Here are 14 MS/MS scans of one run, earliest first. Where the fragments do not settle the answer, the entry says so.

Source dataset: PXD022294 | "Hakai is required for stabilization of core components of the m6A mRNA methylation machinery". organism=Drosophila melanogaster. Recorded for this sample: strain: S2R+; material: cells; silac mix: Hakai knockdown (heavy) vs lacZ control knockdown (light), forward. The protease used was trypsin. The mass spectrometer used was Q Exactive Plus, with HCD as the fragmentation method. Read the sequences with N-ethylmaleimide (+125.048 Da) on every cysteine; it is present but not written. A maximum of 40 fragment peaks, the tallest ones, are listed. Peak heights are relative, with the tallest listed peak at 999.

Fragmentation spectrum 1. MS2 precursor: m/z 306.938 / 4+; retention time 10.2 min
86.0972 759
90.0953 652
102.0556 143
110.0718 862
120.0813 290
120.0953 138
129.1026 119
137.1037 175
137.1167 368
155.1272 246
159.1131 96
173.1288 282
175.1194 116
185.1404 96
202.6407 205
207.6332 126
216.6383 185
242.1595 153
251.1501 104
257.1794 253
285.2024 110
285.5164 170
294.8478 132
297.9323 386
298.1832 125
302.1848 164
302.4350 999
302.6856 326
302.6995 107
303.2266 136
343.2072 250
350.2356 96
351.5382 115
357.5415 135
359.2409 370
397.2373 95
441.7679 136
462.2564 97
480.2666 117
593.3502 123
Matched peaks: 86.0972 is imm(L/I), 102.0556 is imm(E), 110.0718 is imm(H), 137.1167 is y1-H2O, 155.1272 is y1, 207.6332 is b3-H2O(2+), 216.6383 is b3(2+), 242.1595 is y2, 251.1501 is b4-H2O(2+), 294.8478 is b7(3+), 302.4350 is p-H2O(4+), 302.6856 is p-H2O(4+) isotope, 303.2266 is b2, 343.2072 is y3, 357.5415 is b9(3+), 397.2373 is y7(2+), 441.7679 is b7(2+), 462.2564 is y4-H2O, 480.2666 is y4, 593.3502 is y5
Best match: R(+10)K(+8)ESLLHTSK(+8)
ID confidence: very high
Elemental formula: C33[13C]18H91N9[15N]8O16; Theoretical neutral mass: 1223.7196 Da; Share of listed intensity explained: 57%; Bond coverage: 7 of 9; Neutral mass: 1223.723 Da

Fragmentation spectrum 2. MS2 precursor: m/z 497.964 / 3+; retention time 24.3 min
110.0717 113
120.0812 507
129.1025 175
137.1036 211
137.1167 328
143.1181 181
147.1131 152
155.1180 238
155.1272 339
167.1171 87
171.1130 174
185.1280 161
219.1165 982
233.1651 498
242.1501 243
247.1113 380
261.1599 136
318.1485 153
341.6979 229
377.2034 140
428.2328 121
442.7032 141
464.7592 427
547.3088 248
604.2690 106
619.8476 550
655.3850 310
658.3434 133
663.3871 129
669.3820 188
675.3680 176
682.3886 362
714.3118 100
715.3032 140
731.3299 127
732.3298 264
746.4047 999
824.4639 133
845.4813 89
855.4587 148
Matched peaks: 137.1167 is y1-H2O, 155.1272 is y1, 619.8476 is b11(2+), 655.3850 is y6, 663.3871 is y12(2+), 669.3820 is b12(2+)
Best match: R(+10)PPR(+10)PVNVTSNVK(+8)
ID confidence: moderate
Neutral mass: 1490.870 Da

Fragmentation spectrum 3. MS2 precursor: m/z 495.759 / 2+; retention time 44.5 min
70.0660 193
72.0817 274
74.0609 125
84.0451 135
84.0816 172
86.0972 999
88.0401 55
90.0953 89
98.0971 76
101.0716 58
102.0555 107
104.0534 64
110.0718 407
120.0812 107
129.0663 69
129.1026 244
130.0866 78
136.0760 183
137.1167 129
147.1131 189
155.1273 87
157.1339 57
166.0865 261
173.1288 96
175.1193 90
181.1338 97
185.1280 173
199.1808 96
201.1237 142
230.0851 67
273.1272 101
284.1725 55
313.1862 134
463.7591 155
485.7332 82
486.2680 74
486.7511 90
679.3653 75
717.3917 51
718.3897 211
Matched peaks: 72.0817 is imm(V), 74.0609 is imm(T), 84.0816 is imm(K-NH3), 98.0971 is a1, 104.0534 is imm(M), 110.0718 is imm(H), 120.0812 is imm(F), 129.1026 is y1-H2O, 130.0866 is y1-NH3, 147.1131 is y1, 273.1272 is b2, 284.1725 is y2, 463.7591 is p-CH4SO(2+), 486.7511 is p-H2O(2+), 718.3897 is y6
Best match: (+26)-VM(ox)TVSFHK
ID confidence: low
Neutral mass: 989.503 Da

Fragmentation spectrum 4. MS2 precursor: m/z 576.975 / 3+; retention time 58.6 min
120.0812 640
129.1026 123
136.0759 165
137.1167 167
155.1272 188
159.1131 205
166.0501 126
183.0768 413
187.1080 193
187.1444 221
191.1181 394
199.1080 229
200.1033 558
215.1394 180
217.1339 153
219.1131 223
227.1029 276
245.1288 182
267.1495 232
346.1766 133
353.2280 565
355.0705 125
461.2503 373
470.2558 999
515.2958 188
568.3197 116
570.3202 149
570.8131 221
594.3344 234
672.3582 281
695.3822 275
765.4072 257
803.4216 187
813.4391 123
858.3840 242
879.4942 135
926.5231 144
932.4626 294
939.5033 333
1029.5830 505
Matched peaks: 137.1167 is y1-H2O, 155.1272 is y1, 183.0768 is b2-NH3, 200.1033 is b2, 353.2280 is y3, 515.2958 is y9(2+), 570.3202 is y10-H2O(2+), 570.8131 is y10-NH3(2+), 672.3582 is y12(2+), 765.4072 is y14(2+), 1029.5830 is y9
Best match: AQSVADQPDLHTIPTK(+8)
ID confidence: moderate
Neutral mass: 1727.903 Da

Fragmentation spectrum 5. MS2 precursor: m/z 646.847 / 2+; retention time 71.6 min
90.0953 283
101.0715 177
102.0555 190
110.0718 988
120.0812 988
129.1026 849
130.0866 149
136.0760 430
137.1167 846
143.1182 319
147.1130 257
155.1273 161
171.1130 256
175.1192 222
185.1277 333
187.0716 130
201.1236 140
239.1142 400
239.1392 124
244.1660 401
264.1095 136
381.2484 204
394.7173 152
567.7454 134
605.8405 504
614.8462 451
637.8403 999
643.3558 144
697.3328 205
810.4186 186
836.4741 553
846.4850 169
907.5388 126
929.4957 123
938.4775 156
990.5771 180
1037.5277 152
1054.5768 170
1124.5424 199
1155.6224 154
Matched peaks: 101.0715 is imm(Q), 110.0718 is imm(H), 185.1277 is y1, 239.1142 is b2, 381.2484 is y3, 614.8462 is p-CH4SO(2+), 637.8403 is p-H2O(2+), 907.5388 is y7, 990.5771 is y8-CH4SO, 1054.5768 is y8, 1155.6224 is y9
Best match: HTM(ox)LQVWPVR(+10)
ID confidence: moderate
Neutral mass: 1291.679 Da

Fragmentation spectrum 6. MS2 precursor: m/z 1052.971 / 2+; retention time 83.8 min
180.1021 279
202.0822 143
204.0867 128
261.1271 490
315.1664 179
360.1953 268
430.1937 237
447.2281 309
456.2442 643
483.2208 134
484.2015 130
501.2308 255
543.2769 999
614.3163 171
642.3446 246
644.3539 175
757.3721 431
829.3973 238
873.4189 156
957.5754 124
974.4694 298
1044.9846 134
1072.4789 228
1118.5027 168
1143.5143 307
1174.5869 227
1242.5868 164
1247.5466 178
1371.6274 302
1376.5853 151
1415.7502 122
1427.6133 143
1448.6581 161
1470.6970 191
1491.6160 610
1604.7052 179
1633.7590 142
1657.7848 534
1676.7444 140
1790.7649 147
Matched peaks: 202.0822 is b2, 315.1664 is b3, 430.1937 is b4, 456.2442 is y4, 483.2208 is b5-H2O, 484.2015 is b5-NH3, 501.2308 is b5, 543.2769 is y5, 614.3163 is b6, 642.3446 is y6, 757.3721 is y7, 1118.5027 is y10, 1247.5466 is y11, 1376.5853 is y12, 1427.6133 is y13-CH4SO, 1491.6160 is y13, 1604.7052 is y14, 1790.7649 is y16
Best match: NSLDAIDEEM(ox)DVDVSPSSR(+10)
ID confidence: very high
Elemental formula: C77[13C]6H135N19[15N]4O38S; Theoretical neutral mass: 2103.9142 Da; Share of listed intensity explained: 50%; Bond coverage: 12 of 18; Neutral mass: 2103.927 Da

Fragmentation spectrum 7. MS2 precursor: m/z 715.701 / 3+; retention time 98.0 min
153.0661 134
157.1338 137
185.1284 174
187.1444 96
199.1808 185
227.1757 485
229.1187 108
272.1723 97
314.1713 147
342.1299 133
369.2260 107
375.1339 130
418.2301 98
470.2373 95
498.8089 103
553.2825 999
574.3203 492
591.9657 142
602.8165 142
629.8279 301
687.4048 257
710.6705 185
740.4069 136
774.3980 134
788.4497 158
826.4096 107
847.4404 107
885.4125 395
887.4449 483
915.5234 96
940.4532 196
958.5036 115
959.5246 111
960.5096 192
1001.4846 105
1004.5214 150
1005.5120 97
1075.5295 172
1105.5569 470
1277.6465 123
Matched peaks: 418.2301 is y4, 470.2373 is b8-H2O(2+), 574.3203 is y6, 687.4048 is y7, 788.4497 is y8, 826.4096 is b7-NH3, 940.4532 is b8-NH3, 960.5096 is y10, 1075.5295 is y11
Best match: QTTVHYLNLDGN(deam)TLGVEAAK
ID confidence: high
Elemental formula: C93H149N25O33; Theoretical neutral mass: 2144.0750 Da; Share of listed intensity explained: 22%; Bond coverage: 6 of 19; Neutral mass: 2144.081 Da

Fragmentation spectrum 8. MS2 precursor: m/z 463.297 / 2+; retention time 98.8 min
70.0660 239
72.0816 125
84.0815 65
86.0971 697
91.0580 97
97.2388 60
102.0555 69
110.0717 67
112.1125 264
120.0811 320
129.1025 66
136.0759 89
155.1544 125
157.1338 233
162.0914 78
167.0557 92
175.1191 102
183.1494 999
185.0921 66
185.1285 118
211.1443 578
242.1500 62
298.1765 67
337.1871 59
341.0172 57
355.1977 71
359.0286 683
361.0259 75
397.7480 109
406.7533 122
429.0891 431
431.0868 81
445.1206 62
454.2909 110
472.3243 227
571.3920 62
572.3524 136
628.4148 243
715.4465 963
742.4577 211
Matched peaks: 72.0816 is imm(V), 86.0971 is imm(L/I), 112.1125 is a1, 157.1338 is int. AL-CO, 175.1191 is y1, 183.1494 is a2, 185.1285 is int. AL, 211.1443 is b2, 298.1765 is b3, 337.1871 is b4-H2O, 355.1977 is b4, 454.2909 is p-H2O(2+), 472.3243 is y4, 571.3920 is y5, 628.4148 is y6, 715.4465 is y7
Best match: (+26)-LASGVALLR
ID confidence: moderate
Neutral mass: 924.579 Da

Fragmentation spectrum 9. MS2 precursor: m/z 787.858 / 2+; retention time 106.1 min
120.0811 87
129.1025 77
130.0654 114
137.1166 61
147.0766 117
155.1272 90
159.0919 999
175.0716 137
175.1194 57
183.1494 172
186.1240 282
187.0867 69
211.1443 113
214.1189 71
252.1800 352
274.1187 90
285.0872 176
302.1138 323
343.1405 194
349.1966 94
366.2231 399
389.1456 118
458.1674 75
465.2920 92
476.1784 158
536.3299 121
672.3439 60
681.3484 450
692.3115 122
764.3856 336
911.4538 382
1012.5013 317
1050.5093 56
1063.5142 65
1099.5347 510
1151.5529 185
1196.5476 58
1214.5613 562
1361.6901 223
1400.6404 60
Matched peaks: 120.0811 is imm(F), 137.1166 is y1-H2O, 147.0766 is a2, 155.1272 is y1, 159.0919 is imm(W), 175.0716 is b2, 186.1240 is int. VN-CO, 214.1189 is int. VN, 252.1800 is y2, 274.1187 is int. SW, 302.1138 is int. WD, 343.1405 is b3-H2O, 349.1966 is y3-NH3, 366.2231 is y3, 389.1456 is int. SWD, 458.1674 is b4-H2O, 465.2920 is y4, 476.1784 is b4, 536.3299 is y5, 692.3115 is y11-NH3(2+), 764.3856 is y6, 911.4538 is y7, 1012.5013 is y8, 1099.5347 is y9, 1196.5476 is y10-H2O, 1214.5613 is y10, 1400.6404 is y11
Best match: SSWDSTFCAVNPK(+8)
ID confidence: very high
Elemental formula: C63[13C]6H99N15[15N]2O23S; Theoretical neutral mass: 1573.6962 Da; Share of listed intensity explained: 77%; Bond coverage: 11 of 12; Neutral mass: 1573.701 Da

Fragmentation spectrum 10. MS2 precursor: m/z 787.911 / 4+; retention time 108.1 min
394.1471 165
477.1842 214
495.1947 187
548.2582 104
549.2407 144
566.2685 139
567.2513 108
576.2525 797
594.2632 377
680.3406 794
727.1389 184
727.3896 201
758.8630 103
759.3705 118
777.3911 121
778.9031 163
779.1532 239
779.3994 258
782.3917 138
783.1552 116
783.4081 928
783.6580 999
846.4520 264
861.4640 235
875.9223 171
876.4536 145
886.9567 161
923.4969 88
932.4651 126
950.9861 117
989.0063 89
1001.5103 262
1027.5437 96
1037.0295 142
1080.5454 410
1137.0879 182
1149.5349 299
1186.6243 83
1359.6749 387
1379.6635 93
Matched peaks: 549.2407 is b5-H2O, 567.2513 is b5, 727.1389 is y26(4+), 727.3896 is y26(4+) isotope, 777.3911 is b7, 783.4081 is p-H2O(4+), 783.6580 is p-NH3(4+), 861.4640 is y23(3+), 876.4536 is b8, 886.9567 is y15(2+), 923.4969 is y25(3+), 950.9861 is y16(2+), 1001.5103 is y17(2+), 1037.0295 is y18(2+), 1080.5454 is y19(2+), 1137.0879 is y20(2+), 1186.6243 is y21(2+)
Best match: ENHSVPIVLSATQADK(+8)DR(+10)LDGCSSLTLK(+8)
ID confidence: high
Elemental formula: C114[13C]18H220N30[15N]8O47S; Theoretical neutral mass: 3147.6080 Da; Share of listed intensity explained: 45%; Bond coverage: 10 of 27; Neutral mass: 3147.615 Da

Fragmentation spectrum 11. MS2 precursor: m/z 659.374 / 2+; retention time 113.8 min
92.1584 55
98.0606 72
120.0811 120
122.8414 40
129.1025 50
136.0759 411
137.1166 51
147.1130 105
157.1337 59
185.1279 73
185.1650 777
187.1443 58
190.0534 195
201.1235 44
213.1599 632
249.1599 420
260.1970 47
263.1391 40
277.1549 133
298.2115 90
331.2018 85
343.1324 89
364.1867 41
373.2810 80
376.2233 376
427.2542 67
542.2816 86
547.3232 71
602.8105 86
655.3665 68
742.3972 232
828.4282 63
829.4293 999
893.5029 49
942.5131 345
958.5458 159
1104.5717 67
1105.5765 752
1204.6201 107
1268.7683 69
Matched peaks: 136.0759 is imm(Y), 185.1279 is y1, 185.1650 is a2, 201.1235 is int. IS, 213.1599 is b2, 249.1599 is int. YI-CO, 263.1391 is int. VY, 277.1549 is int. YI, 298.2115 is y2, 364.1867 is int. YIS, 376.2233 is b3, 427.2542 is y3, 542.2816 is y4, 655.3665 is y5, 742.3972 is y6, 829.4293 is y7, 942.5131 is y8, 1105.5765 is y9
Best match: LVYISSLDELR(+10)
ID confidence: high
Elemental formula: C53[13C]6H98N10[15N]4O19; Theoretical neutral mass: 1316.7215 Da; Share of listed intensity explained: 76%; Bond coverage: 9 of 10; Neutral mass: 1316.733 Da

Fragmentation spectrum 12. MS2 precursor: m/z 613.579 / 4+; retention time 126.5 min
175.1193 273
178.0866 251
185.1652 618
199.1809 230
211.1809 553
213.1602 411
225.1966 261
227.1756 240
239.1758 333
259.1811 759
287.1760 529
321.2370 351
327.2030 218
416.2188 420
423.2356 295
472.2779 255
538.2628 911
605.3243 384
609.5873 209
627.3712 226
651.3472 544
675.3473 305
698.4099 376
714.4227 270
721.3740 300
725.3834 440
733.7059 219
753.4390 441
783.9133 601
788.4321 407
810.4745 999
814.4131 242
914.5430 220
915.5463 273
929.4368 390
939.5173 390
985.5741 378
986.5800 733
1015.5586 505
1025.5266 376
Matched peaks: none
Best match: unidentified
Neutral mass: 2450.287 Da

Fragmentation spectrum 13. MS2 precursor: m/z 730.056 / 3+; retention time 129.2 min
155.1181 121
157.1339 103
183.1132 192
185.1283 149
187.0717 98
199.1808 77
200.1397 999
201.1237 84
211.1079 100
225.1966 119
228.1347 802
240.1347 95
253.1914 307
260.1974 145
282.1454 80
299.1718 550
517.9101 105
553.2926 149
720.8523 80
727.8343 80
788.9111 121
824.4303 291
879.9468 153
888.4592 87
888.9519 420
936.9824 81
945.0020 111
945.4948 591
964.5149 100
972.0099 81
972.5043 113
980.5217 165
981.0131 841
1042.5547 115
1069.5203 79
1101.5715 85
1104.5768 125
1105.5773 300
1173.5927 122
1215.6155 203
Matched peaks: 157.1339 is int. LA-CO, 185.1283 is int. LA, 200.1397 is a2, 211.1079 is b2-NH3, 228.1347 is b2, 260.1974 is y2, 282.1454 is b3-NH3, 299.1718 is b3, 788.9111 is y13(2+), 824.4303 is y14(2+), 879.9468 is y15-H2O(2+), 888.9519 is y15(2+), 936.9824 is y16-NH3(2+), 945.4948 is y16(2+), 964.5149 is y8, 972.0099 is y17-H2O(2+), 972.5043 is y17-NH3(2+), 981.0131 is y17(2+), 1101.5715 is y9, 1215.6155 is y10
Best match: NLAIEATFINHN(deam)FSQQVLK
ID confidence: very low
Alternatives: NLAIEATFINHNFSQ(deam)QVLK (very low); NLAIEATFINHNFSQQ(deam)VLK (very low)
Neutral mass: 2187.146 Da

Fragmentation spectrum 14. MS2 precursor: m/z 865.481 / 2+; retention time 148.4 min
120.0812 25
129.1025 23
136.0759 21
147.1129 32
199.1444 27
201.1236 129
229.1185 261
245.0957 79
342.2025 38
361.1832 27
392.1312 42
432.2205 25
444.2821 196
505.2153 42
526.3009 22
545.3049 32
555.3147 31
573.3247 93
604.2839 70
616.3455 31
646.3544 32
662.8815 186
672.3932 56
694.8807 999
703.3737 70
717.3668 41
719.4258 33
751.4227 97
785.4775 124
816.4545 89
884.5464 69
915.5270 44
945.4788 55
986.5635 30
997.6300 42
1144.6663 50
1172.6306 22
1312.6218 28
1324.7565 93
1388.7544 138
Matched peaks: 129.1025 is y1-H2O, 147.1129 is y1, 201.1236 is a2, 229.1185 is b2, 342.2025 is b3, 444.2821 is y4, 555.3147 is y5-H2O, 573.3247 is y5, 672.3932 is y6, 785.4775 is y7, 884.5464 is y8
Best match: DLLPM(ox)MQVLVEPSLK as its M+1 isotope
ID confidence: low
Alternatives: DLLPMM(ox)QVLVEPSLK as its M+1 isotope (low)
Neutral mass: 1728.947 Da (M+1 peak)